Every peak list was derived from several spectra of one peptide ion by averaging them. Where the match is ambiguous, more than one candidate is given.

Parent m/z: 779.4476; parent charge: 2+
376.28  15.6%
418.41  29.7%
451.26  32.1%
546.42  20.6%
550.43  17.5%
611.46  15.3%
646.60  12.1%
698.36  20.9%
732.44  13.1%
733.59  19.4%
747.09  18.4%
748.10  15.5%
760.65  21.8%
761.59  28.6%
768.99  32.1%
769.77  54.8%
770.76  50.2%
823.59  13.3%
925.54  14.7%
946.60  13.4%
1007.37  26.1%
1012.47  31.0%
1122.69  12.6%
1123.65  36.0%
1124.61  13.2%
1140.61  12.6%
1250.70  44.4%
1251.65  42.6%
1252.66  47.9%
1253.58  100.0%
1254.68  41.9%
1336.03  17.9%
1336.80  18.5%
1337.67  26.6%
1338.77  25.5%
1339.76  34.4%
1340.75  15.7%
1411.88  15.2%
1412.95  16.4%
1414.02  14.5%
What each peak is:
- b1, 418.41
- y1, 451.26
- b2, 546.42
- y2, 611.46
- y3, 698.36
- y6, 925.54
- y7, 1012.47
- y8, 1140.61
Candidate: [iTRAQ8plex]-LQSGGLSC[Carbamidomethyl]K[iTRAQ8plex]
Probability correct: 0.99
Mods: an iTRAQ 8-plex tag on the N-terminus, carbamidomethylation on C8 and an iTRAQ 8-plex tag on K9 | Theoretical neutral mass: 1556.8806 Da | Intensity explained: 17%

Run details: This sample is of Arabidopsis thaliana origin. The experiment used CID for fragmentation. Fragment m/z values are accurate only to about 0.5.